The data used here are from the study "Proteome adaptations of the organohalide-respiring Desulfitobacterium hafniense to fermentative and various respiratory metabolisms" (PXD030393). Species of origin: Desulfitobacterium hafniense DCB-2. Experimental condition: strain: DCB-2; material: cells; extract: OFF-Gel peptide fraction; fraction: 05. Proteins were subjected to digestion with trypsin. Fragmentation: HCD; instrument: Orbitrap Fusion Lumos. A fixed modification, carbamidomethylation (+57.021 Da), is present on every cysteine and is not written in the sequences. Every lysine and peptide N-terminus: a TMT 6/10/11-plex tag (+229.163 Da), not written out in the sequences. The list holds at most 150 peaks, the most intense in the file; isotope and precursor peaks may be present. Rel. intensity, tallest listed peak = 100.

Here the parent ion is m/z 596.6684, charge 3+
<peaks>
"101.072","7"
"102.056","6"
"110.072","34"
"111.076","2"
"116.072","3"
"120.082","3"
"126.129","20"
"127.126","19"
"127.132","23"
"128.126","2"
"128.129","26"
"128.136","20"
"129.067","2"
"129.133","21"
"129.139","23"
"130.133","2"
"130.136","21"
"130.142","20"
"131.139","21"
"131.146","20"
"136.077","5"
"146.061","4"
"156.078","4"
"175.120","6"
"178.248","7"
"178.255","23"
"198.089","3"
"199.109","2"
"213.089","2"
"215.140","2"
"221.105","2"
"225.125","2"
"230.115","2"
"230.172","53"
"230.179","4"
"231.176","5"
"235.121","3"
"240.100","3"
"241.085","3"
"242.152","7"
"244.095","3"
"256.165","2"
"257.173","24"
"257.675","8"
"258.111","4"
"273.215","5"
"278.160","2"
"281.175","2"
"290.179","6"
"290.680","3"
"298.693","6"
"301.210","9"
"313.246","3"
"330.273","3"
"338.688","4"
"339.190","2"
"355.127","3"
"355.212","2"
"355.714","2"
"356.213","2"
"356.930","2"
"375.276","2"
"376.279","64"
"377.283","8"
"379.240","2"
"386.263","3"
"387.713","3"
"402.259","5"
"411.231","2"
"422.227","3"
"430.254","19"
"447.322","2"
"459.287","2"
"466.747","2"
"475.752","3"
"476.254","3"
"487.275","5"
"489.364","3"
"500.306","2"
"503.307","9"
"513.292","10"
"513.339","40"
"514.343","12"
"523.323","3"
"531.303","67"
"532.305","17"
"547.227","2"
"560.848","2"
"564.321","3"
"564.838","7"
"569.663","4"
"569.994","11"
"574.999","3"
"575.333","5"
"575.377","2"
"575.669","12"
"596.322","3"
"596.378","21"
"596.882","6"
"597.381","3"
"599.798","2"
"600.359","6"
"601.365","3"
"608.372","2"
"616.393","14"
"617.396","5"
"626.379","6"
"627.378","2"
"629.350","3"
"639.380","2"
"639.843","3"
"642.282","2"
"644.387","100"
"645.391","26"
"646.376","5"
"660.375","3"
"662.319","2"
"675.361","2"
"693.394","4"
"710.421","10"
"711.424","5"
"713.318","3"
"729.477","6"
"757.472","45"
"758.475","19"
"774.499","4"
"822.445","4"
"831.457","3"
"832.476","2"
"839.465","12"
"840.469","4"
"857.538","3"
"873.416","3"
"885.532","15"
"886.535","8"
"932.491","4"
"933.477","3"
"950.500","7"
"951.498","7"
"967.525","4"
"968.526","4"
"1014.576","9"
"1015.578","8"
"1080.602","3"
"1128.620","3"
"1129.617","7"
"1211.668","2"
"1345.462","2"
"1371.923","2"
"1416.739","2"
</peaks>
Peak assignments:
644.387 b4
531.303 b3
376.279 y1
230.172 intact tag
757.472 b5
513.339 y2
110.072 immonium H
128.129 reporter
645.391 b4 13C
257.173 y2^2
127.132 reporter
129.139 reporter
130.136 reporter
129.133 reporter
131.139 reporter
596.378 y3-CH4SO
130.142 reporter
128.136 reporter
131.146 reporter
126.129 reporter
127.126 reporter
430.254 b2
758.475 b5 13C
532.305 b3 13C
885.532 b6
616.393 a4
514.343 y2 13C
839.465 y5-CH4SO
710.421 y4-CH4SO
513.292 b3-H2O
503.307 a3
301.210 b1
1014.576 b7
257.675 y2^2 13C
377.283 y1 13C
886.535 b6 13C
1015.578 b7 13C
242.152 internal-IQ
101.072 immonium Q
626.379 b4-H2O
102.056 immonium E
729.477 a5
402.259 a2
617.396 a4 13C
231.176 intact tag 13C
575.333 prec-CH4SO^3
273.215 a1
711.424 y4-CH4SO 13C
967.525 y6-CH4SO
968.526 y6-CH4SO 13C
840.469 y5-CH4SO 13C
258.111 internal-QE
597.381 y3-CH4SO 13C
240.100 internal-QE-H2O
1128.620 b8
857.538 a6
244.095 internal-EN
660.375 y3
629.350 y8^2
387.713 y4^2
230.115 internal-QE-CO
627.378 b4-H2O 13C
355.714 y4-CH4SO^2
215.140 internal-TI
128.126 reporter
111.076 immonium H 13C
130.133 reporter
Interpretation: AQ[Deamidated]TIIQENM[Oxidation]HK (confident, 99%)
Precursor error: +10.1 ppm
Share of listed intensity explained: 77%
Backbone bonds with an ion: 10 of 10
Protein match: ATP-dependent zinc metalloprotease FtsH (ftsH, B8FZD0)
Species: Desulfitobacterium hafniense
Observed mass: 1786.983 Da